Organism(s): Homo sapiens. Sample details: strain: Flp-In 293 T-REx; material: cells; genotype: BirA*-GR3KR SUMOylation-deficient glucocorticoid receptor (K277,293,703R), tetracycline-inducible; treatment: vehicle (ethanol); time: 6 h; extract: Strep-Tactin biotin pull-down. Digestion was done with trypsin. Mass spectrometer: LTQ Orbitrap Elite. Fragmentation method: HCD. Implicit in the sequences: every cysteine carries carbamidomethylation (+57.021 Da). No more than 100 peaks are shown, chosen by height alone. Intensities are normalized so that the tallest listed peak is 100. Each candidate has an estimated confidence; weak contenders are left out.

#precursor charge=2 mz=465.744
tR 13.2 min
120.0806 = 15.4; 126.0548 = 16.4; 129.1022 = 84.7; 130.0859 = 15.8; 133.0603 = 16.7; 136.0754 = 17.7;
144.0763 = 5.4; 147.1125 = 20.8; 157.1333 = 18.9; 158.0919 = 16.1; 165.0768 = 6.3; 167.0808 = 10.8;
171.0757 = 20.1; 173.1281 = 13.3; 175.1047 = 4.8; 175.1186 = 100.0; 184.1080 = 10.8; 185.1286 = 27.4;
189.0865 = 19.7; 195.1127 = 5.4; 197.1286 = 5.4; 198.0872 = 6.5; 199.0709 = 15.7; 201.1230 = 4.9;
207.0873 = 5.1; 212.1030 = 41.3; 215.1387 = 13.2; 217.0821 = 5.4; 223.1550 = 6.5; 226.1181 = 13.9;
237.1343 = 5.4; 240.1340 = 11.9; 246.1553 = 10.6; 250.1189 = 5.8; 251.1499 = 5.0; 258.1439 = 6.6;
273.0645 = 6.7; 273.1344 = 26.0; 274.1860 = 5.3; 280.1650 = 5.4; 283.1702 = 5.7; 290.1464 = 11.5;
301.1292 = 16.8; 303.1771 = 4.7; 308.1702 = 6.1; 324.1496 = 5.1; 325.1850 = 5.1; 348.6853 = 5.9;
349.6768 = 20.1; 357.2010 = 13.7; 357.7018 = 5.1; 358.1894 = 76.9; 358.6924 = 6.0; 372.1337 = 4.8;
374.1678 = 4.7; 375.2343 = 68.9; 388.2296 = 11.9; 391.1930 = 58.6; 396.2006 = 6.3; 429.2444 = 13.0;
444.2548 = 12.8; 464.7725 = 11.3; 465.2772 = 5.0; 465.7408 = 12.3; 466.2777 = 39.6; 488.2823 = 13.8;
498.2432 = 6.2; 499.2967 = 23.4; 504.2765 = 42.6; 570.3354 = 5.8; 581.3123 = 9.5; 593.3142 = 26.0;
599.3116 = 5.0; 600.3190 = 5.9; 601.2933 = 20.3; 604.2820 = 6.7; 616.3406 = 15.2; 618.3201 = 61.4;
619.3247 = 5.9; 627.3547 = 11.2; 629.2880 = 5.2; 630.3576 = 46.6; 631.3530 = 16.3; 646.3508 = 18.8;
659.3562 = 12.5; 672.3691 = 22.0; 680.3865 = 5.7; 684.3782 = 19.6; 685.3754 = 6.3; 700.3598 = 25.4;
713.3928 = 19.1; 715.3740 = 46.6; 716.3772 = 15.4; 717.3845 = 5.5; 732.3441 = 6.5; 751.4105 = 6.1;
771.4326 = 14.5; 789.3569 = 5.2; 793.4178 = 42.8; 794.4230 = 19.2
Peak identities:
- y1, 175.1186
- y6, 630.3576
- y7, 793.4178
- a2, 273.1344
- y7 M+1, 794.4230
- Y immonium, 136.0754
- b2, 301.1292
- y1-17, 158.0919
- precursor^2+, 465.7408
- y4, 388.2296
- y2, 246.1553
- b3-18, 396.2006
Top hit: HYLEAAAR
How sure: near certain
Theoretical neutral mass: 929.4719 Da | Explained intensity: 19% | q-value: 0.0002 | Protein match: UPF0711 protein C18orf21 (C18orf21, Q32NC0) | Location: 5-12 | Measured neutral mass: 929.473 Da | Order not shown by the fragments: L3-E4